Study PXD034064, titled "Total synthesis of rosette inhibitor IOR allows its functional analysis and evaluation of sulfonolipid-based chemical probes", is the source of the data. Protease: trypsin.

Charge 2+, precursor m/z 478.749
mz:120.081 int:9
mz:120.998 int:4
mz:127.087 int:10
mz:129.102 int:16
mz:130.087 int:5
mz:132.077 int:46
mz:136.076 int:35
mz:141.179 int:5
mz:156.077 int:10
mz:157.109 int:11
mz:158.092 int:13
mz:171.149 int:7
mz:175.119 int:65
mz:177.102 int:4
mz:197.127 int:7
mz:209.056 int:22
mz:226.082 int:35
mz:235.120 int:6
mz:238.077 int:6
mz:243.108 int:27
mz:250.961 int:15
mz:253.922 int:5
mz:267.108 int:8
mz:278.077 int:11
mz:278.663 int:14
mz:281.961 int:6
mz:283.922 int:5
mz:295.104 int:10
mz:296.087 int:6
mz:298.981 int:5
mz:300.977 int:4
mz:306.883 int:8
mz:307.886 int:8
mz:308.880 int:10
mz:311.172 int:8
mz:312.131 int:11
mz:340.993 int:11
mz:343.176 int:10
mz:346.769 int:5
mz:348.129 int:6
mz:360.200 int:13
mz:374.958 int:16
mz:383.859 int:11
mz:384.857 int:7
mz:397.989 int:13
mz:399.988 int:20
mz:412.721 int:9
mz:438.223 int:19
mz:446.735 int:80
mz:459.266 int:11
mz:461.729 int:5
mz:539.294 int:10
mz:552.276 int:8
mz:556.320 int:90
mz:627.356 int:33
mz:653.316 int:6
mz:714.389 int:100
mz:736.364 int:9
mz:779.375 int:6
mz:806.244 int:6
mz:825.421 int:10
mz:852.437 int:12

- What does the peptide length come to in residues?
  Residues: 9.

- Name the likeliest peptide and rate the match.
  NQSAPVNAR
Confidence: firm, 99%

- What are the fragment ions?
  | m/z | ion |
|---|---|
| 157.109 | y1-H2O |
| 158.092 | y1-NH3 |
| 175.119 | y1 |
| 197.127 | PV internal |
| 226.082 | b2-NH3 |
| 243.108 | b2 |
| 278.663 | y5^2 |
| 311.172 | PVN internal |
| 312.131 | b3-H2O |
| 343.176 | y3-NH3 |
| 360.200 | y3 |
| 412.721 | y8-H2O^2 |
| 459.266 | y4 |
| 539.294 | y5-NH3 |
| 556.320 | y5 |
| 627.356 | y6 |
| 714.389 | y7 |
| 825.421 | y8-NH3 |

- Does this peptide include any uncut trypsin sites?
  The peptide contains none.